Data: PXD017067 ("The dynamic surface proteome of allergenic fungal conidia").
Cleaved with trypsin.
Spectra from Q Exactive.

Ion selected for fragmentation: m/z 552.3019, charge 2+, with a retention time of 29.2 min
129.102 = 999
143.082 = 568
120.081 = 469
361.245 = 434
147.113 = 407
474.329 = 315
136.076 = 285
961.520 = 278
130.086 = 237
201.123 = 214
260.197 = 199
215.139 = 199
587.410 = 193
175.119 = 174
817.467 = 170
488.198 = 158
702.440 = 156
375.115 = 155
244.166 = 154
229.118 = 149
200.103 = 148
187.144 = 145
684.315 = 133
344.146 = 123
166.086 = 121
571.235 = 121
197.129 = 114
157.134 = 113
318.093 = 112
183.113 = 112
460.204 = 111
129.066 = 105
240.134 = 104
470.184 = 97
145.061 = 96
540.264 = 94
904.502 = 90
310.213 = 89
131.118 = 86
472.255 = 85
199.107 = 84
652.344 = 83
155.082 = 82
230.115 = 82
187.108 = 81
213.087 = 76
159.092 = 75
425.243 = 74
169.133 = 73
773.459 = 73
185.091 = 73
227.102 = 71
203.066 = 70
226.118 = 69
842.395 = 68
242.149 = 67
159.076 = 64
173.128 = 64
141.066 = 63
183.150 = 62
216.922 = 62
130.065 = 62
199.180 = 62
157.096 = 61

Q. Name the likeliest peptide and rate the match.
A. AAGSDDILTIK
Probability correct: 99%

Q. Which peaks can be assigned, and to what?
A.
147.113	y1
260.197	y2
361.245	y3
474.329	y4
587.410	y5
702.440	y6
817.467	y7
904.502	y8
961.520	y9
143.082	b2
200.103	b3
129.102	y1-H2O
130.086	y1-NH3
472.255	y9-H2O++
318.093	int. SDD
344.146	int. DDI
375.115	int. GSDD